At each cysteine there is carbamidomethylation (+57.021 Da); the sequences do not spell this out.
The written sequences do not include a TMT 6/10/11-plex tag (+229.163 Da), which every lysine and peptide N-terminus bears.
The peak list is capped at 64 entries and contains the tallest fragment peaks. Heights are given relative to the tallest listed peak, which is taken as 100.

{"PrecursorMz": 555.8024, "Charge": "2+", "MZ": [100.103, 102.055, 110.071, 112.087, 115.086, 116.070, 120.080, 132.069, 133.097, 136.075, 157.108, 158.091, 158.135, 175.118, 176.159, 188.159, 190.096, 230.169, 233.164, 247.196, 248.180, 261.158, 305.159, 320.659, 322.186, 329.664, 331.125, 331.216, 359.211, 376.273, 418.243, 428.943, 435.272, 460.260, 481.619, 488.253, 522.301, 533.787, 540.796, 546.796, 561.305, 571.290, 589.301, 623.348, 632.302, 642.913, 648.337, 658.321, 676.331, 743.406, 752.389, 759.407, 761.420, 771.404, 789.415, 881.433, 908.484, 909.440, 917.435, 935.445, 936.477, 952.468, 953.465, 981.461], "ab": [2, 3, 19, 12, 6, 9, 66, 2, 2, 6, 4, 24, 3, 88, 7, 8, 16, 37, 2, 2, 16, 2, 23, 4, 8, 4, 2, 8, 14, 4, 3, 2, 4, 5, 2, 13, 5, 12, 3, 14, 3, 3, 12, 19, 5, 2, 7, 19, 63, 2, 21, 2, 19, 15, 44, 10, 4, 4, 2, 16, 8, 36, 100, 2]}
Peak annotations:
175.118: y1
120.080: immonium F
676.331: b4
789.415: b5
230.169: cleaved tag
158.091: y1-NH3
305.159: y2-NH3
752.389: y6
761.420: a5
623.348: y5
658.321: b4-H2O
771.404: b5-H2O
546.796: precursor-H2O++
359.211: b1
488.253: b2
112.087: immonium R-NH3
589.301: b3
331.216: a1
936.477: b6
322.186: y2
648.337: a4
460.260: a2
522.301: y4
435.272: y3
157.108: y1-H2O
908.484: a6
561.305: a3
418.243: y3-NH3
571.290: b3-H2O
102.055: immonium E
233.164: int(LF-CO)
261.158: int(LF)
Shortlist:
1. EETSLFR, almost certain
Modifications: only the fixed ones | Elemental formula: C46[13C]4H80N11[15N]O16 | Theoretical neutral mass: 1109.5920 Da | Error: -1.6 ppm | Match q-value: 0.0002 | Protein: Myotubularin phosphatase domain-containing protein (NEMVEDRAFT_v1g189208, A7SFD9) | Location: 262-268 | Species: Nematostella vectensis

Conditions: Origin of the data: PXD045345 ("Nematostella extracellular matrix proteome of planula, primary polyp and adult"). Source organism: Nematostella vectensis. Sample details: material: decellularized mesoglea (extracellular matrix). The proteins had been digested by trypsin. Spectra were acquired on Q Exactive.